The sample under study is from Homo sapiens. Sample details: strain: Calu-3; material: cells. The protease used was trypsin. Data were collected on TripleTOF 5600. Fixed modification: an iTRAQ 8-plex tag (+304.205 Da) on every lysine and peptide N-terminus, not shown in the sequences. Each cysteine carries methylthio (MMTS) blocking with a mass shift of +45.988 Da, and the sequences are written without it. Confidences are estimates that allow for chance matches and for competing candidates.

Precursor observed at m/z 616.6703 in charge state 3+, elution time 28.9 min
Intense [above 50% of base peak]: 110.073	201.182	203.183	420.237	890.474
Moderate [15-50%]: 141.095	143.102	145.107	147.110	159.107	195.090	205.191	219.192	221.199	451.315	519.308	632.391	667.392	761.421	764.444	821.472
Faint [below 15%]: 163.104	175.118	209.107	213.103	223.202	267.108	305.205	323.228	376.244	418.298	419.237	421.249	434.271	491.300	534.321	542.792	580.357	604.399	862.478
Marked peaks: y1 +K 451.315, y2 +E 580.357, y3 +S 667.392, y4 +P 764.444, y5 +G 821.472, b1 +D 420.237, b2 +V 519.308, b3 +I 632.391, b4 +E 761.421, b5 +E 890.474, b7 2+ +HG 542.792, a3 604.399, a5 862.478, EH internal 267.108, imm(H) 110.073
Candidates, best first: {"DVIEEHGPSEK": 0.99}
PTMs: only the fixed ones
Molecular formula: C66[13C]14H130N20[15N]2O27
Precursor mass error: +0.2 ppm
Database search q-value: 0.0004
Species: Homo sapiens
Measured neutral mass: 1846.989 Da
Order not shown by the fragments: none